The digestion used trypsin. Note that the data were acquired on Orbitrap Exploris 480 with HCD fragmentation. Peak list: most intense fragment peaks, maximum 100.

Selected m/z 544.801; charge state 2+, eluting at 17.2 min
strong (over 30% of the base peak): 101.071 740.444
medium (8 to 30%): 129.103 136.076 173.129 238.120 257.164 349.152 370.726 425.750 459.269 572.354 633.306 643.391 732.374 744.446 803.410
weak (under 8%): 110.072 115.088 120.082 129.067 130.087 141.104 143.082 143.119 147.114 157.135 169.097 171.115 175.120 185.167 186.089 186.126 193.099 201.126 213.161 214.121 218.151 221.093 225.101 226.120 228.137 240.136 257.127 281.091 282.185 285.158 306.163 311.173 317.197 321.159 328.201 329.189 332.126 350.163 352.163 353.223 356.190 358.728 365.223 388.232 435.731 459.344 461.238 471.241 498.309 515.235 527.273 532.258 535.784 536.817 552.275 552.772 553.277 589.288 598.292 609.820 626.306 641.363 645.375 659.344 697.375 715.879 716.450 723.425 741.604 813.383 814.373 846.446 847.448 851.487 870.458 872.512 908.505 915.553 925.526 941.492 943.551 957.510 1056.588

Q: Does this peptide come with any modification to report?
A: No, none to report.

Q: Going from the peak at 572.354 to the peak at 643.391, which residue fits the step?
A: The gap equals 71.037 and corresponds to alanine (A), which has a residue mass of 71.037.

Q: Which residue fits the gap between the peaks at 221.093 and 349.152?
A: A residue mass of 128.059, that of glutamine (Q), matches the observed gap of 128.059.

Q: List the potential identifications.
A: YGQPALAAAAR (very high, 99%)

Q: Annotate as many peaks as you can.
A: 101.071 = Imm-Q, 115.088 = int(AA-CO), 136.076 = Imm-Y, 141.104 = int(PA-CO), 143.082 = int(AA), 169.097 = int(PA), 175.120 = y1, 186.089 = int(GQ), 193.099 = a2, 214.121 = int(AAA), 221.093 = b2, 226.120 = int(QP), 282.185 = int(PAL), 285.158 = int(AAAA), 317.197 = y3, 321.159 = a3, 332.126 = b3-NH3, 349.152 = b3, 370.726 = y8(2+), 388.232 = y4, 459.269 = y5, 572.354 = y6, 643.391 = y7, 723.425 = y8-NH3, 740.444 = y8, 908.505 = y10-NH3, 925.526 = y10

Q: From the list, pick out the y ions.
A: y1, y3, y4, y5, y6, y7, y8 and y10.